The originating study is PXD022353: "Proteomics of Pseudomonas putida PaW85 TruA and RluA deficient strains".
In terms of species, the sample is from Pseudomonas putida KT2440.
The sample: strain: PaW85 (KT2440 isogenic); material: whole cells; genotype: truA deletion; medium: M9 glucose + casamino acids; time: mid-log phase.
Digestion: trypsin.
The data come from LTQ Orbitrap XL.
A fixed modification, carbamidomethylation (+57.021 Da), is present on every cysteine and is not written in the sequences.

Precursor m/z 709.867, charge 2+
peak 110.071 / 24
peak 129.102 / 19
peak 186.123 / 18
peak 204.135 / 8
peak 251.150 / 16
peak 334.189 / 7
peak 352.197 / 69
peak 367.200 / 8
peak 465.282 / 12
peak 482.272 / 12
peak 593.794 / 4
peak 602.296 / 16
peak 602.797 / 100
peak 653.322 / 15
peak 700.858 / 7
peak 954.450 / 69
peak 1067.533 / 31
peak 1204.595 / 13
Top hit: ITHISEEGGKYGK 99%
Modified residues: none | Share of listed intensity explained: 94% | Backbone bonds with an ion: 6 of 12 | Species: Pseudomonas putida | Neutral mass: 1417.719 Da
Ion assignments: 204.14 y2, 367.20 y3, 954.45 y9, 1067.53 y10, 1204.60 y11, 602.80 y11^2, 653.32 y12^2, 352.20 b3, 465.28 b4, 129.10 y1-H2O, 186.12 y2-H2O, 593.79 y11-H2O^2, 334.19 b3-H2O, 700.86 precursor-H2O^2, 251.15 int(HI), 110.07 Imm-H